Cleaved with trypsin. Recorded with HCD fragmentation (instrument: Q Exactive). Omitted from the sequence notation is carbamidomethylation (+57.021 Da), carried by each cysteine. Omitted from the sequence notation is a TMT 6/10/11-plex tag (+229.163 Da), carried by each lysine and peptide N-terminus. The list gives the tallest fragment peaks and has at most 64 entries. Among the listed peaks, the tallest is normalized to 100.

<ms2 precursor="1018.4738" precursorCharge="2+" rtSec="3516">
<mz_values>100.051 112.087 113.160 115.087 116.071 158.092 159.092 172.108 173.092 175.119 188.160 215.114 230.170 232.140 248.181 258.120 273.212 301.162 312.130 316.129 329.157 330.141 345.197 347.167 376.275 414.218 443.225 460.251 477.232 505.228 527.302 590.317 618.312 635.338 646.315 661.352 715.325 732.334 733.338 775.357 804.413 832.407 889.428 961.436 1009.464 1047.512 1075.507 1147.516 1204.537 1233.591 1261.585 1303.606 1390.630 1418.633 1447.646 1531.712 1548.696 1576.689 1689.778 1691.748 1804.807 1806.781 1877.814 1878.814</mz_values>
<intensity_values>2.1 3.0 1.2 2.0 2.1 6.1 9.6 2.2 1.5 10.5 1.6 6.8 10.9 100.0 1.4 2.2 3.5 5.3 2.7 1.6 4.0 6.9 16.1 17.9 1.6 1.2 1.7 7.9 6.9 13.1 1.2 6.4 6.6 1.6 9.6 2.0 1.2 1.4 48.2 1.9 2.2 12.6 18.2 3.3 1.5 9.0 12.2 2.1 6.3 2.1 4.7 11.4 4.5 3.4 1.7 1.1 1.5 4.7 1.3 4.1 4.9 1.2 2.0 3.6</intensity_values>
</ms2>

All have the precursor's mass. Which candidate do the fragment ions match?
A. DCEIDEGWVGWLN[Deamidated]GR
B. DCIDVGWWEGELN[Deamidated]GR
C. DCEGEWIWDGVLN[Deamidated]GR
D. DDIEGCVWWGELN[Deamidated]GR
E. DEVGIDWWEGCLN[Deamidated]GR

Choose B, DCIDVGWWEGELN[Deamidated]GR. b and y ions matched to peaks: 12 for A, 26 for B, 11 for C, 15 for D and 10 for E.

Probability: 99%
Peak annotations:
- 112.087: immonium R-NH3
- 158.092: y1-NH3
- 159.092: immonium W
- 175.119: y1
- 215.114: y2-NH3
- 230.170: cleaved tag
- 232.140: y2
- 316.129: internal WE
- 329.157: y3-H2O
- 330.141: y3-NH3
- 345.197: b1
- 347.167: y3
- 443.225: y4-NH3
- 460.251: y4
- 477.232: a2
- 505.228: b2
- 590.317: a3
- 618.312: b3
- 646.315: y6
- 715.325: b4-H2O
- 733.338: b4
- 775.357: y7
- 804.413: a5
- 832.407: b5
- 889.428: b6
- 961.436: y8
- 1009.464: precursor-H2O 2+
- 1047.512: a7
- 1075.507: b7
- 1147.516: y9
- 1204.537: y10
- 1233.591: a8
- 1261.585: b8
- 1303.606: y11
- 1390.630: b9
- 1418.633: y12
- 1447.646: b10
- 1531.712: y13
- 1548.696: a11
- 1576.689: b11
- 1689.778: b12
- 1691.748: y14
- 1804.807: b13